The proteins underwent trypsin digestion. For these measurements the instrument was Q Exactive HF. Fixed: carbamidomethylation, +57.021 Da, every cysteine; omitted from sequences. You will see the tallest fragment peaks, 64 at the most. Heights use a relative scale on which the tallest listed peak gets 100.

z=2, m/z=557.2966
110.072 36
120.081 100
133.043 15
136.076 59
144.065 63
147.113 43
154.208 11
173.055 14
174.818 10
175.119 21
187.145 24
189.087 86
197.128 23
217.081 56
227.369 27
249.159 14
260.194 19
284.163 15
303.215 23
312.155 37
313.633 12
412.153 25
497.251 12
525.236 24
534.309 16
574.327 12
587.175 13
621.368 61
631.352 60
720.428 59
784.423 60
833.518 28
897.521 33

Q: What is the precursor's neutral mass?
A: 1112.579 Da [(m/z − 1.00728) × 2].

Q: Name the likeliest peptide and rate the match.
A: DTLYTM[Oxidation]LIK, probability 0.99

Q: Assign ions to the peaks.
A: 136.076 = imm. Y, 147.113 = y1+, 189.087 = a2+, 217.081 = b2+, 260.194 = y2+, 312.155 = b3-H2O+, 412.153 = internal YTM[Oxidation], 525.236 = internal LYTM[Oxidation], 621.368 = y5+, 720.428 = y6-CH4SO+, 784.423 = y6+, 833.518 = y7-CH4SO+, 897.521 = y7+

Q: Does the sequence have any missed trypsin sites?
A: No, none.

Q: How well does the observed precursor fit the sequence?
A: Error -0.1 ppm vs. calculated m/z 557.2967.